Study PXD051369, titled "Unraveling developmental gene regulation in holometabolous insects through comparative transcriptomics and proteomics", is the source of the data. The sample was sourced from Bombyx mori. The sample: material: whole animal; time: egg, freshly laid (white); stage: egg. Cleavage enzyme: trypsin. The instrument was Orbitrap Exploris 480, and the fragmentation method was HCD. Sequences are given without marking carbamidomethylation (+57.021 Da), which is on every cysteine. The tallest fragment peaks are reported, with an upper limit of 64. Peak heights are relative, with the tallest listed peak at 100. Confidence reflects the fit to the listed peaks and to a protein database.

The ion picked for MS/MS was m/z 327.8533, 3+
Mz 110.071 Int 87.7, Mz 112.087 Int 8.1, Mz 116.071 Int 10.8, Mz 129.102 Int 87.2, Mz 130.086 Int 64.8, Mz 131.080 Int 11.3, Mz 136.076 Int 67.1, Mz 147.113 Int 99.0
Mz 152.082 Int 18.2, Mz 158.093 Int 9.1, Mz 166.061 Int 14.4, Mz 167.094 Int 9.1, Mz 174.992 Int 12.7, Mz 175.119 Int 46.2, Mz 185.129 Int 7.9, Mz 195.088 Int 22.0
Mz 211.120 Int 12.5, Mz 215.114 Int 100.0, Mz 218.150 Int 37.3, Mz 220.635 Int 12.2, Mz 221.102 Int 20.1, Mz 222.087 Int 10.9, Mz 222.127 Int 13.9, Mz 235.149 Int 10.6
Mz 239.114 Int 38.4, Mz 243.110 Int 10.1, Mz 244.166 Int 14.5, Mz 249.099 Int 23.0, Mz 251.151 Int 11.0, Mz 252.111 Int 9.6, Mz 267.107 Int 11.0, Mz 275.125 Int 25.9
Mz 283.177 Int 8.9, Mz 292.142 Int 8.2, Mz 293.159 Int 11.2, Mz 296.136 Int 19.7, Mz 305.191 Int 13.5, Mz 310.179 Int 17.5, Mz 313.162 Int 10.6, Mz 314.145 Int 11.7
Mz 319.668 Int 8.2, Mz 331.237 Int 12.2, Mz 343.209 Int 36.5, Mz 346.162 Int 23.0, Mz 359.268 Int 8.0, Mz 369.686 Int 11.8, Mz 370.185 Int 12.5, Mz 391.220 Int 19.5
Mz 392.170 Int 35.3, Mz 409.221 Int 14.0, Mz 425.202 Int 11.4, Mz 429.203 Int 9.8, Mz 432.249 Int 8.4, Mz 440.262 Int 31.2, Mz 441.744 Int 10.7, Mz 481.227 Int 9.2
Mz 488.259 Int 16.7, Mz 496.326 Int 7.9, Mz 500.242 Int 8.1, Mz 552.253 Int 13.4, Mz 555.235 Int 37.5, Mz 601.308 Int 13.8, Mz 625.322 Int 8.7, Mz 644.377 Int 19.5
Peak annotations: 147.113: y1+ | 218.150: y2+ | 331.237: y3+ | 644.377: y6+ | 391.220: y7++ | 441.744: y8++ | 129.102: y1-H2O+ | 130.086: y1-NH3+ | 409.221: b8-H2O++ | 314.145: int. NQA | 110.071: imm. H
Candidates, best first: {"VTHNQALAK": 0.99}
Modified residues: none; Monoisotopic mass: 980.5403 Da; Error: -2.3 ppm; Cleavages seen: 6 of 8; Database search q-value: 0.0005; Source protein: GB1/RHD3-type G domain-containing protein (101737960, A0A8R2ANI8); Location: 365-373; Organism: Bombyx mori; Measured neutral mass: 980.538 Da; Order not fixed by the main ion series: N4-A6